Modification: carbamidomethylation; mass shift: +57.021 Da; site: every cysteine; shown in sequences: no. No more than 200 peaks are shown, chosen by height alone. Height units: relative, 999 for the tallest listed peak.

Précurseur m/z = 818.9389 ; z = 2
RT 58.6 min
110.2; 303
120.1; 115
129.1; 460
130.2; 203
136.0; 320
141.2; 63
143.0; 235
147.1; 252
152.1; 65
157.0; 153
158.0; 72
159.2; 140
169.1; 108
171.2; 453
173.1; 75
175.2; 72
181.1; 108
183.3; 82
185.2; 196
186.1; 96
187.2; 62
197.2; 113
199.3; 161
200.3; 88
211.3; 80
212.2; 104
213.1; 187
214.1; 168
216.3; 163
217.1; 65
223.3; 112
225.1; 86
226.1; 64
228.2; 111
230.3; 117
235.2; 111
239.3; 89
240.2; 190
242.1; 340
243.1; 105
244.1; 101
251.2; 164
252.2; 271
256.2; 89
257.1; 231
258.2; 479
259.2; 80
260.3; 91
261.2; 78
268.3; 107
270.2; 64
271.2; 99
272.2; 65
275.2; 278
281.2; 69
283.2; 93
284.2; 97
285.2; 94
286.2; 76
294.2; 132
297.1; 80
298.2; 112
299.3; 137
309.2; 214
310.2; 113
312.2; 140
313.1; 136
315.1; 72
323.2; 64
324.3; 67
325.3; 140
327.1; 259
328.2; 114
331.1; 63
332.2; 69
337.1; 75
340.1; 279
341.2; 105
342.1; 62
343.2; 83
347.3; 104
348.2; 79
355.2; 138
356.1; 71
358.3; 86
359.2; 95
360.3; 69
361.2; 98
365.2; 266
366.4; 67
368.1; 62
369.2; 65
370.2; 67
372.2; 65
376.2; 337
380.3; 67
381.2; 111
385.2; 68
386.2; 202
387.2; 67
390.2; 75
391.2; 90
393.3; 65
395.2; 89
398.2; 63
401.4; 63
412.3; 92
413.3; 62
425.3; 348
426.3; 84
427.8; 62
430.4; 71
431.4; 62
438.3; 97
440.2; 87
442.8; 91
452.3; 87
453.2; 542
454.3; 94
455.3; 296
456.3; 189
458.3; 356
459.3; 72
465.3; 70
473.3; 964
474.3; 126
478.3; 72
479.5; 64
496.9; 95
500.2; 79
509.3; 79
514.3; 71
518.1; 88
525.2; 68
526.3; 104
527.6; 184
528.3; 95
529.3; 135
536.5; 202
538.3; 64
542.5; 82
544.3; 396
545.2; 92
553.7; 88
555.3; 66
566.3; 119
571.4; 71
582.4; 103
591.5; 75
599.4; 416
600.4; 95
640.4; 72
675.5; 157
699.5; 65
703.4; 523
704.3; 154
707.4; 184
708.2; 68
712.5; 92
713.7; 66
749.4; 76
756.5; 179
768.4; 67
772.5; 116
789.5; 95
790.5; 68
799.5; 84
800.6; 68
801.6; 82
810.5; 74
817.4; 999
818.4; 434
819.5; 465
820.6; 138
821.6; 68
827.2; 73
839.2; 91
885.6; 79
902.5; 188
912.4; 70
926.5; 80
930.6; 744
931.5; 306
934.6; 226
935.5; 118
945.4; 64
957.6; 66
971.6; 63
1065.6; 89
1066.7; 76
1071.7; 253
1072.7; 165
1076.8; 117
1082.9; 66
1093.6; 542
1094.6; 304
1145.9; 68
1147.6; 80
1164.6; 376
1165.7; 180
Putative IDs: {"[Gln->pyro-Glu]-QIDLLHNLYAPTQK": "99%"}
Mods: cyclisation to pyroglutamate on the N-terminus; Error: +0.7 ppm; Cleavages seen: 11 of 13; Taxon: Escherichia coli; Residues whose order the peaks leave open: Q1-I2, N7-L8
Peak assignments:
m/z 110.2: immonium H
m/z 129.1: y1-H2O+
m/z 136.0: immonium Y
m/z 147.1: y1+
m/z 197.2: a2+
m/z 225.1: b2+
m/z 258.2: y2-NH3+
m/z 275.2: y2+
m/z 312.2: a3+
m/z 323.2: b3-NH3+
m/z 340.1: b3+
m/z 358.3: y3-H2O+
m/z 359.2: y3-NH3+
m/z 376.2: y3+
m/z 425.3: a4+
m/z 453.2: b4+
m/z 454.3: b4+ iso1
m/z 473.3: y4+
m/z 474.3: y4+ iso1
m/z 526.3: y5-H2O+
m/z 538.3: a5+
m/z 544.3: y5+
m/z 545.2: y5+ iso1
m/z 566.3: b5+
m/z 703.4: b6+
m/z 704.3: b6+ iso1
m/z 707.4: y6+
m/z 708.2: y6+ iso1
m/z 799.5: b7-H2O+
m/z 930.6: b8+
m/z 931.5: b8+ iso1
m/z 934.6: y8+
m/z 935.5: y8+ iso1
m/z 1093.6: b9+
m/z 1094.6: b9+ iso1
m/z 1147.6: b10-NH3+
m/z 1164.6: b10+
m/z 1165.7: b10+ iso1

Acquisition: Sample: Escherichia coli. Sample conditions: material: cell pellet; medium: Mueller-Hinton II broth; time: overnight culture. Proteins were digested with trypsin. Fragmentation was carried out by HCD, with Orbitrap Fusion Lumos as the instrument. Fragment m/z values are accurate only to about 0.5.